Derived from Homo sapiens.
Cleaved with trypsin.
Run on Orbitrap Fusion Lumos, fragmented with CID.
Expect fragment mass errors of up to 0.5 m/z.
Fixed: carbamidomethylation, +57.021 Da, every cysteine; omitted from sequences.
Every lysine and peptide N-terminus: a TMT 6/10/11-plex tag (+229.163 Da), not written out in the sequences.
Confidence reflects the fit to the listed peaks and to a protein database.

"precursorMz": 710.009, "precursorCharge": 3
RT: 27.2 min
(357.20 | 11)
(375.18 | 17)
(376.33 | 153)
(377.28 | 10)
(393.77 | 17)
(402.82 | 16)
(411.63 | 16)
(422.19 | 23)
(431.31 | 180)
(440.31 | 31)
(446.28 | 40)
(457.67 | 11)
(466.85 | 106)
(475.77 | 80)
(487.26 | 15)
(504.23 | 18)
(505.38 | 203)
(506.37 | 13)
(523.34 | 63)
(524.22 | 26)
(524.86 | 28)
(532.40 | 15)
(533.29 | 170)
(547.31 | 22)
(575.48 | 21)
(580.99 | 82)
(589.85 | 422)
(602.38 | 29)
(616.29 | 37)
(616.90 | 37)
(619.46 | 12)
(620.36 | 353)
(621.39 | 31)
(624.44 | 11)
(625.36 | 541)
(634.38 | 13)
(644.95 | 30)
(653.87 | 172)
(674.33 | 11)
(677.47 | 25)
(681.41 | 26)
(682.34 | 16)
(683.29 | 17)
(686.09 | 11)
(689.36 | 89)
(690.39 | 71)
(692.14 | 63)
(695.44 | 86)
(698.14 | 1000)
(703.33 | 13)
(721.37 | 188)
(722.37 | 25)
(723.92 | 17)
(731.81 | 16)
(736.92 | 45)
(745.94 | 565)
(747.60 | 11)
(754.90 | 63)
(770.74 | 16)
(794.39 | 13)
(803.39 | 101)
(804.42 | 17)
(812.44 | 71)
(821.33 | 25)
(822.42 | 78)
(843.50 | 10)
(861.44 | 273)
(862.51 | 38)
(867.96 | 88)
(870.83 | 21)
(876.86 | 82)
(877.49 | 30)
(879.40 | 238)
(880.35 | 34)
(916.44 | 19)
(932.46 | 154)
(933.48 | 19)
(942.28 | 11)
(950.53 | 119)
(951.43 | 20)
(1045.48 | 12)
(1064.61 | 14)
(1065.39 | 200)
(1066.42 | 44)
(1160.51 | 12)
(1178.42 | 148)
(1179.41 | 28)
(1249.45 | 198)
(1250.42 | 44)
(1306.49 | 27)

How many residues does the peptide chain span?
A total of 15 residues.

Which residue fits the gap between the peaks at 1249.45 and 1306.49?
They sit 57.04 apart, and that matches glycine (G) (residue mass 57.02).

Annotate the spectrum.
* 745.94 = b12-H2O 2+
* 625.36 = b9 2+
* 589.85 = y9 2+ or b8 2+
* 620.36 = y3
* 861.44 = y6-H2O
* 879.40 = y6
* 505.38 = y2
* 1065.39 = b7
* 1249.45 = b9
* 721.37 = y4
* 653.87 = b10 2+
* 533.29 = b7 2+
* 932.46 = b6-H2O or y7-H2O
* 376.33 = y1
* 1178.42 = b8 or y9
* 950.53 = y7 or b6
* 803.39 = b5-H2O or b13-H2O 2+
* 689.36 = b4-H2O
* 867.96 = b14-H2O 2+
* 695.44 = b11-H2O 2+
* 580.99 = b8-H2O 2+ or y9-H2O 2+
* 876.86 = b14 2+
* 475.77 = y7 2+
* 822.42 = y5
* 812.44 = b13 2+
* 754.90 = b12 2+
* 1250.42 = b9 isotope
* 1066.42 = b7 isotope
* 446.28 = b2
* 862.51 = y6-H2O isotope
* 616.29 = b9-H2O 2+
* 880.35 = y6 isotope
* 440.31 = y6 2+
* 621.39 = y3 isotope
* 602.38 = y3-H2O
* 1306.49 = b10
* 821.33 = b5
* 722.37 = y4 isotope
* 547.31 = b3
* 506.37 = y2 isotope
* 377.28 = y1 isotope

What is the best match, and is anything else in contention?
SETCNEDLAGTTDEK
Certainty: 99%
Also possible: none found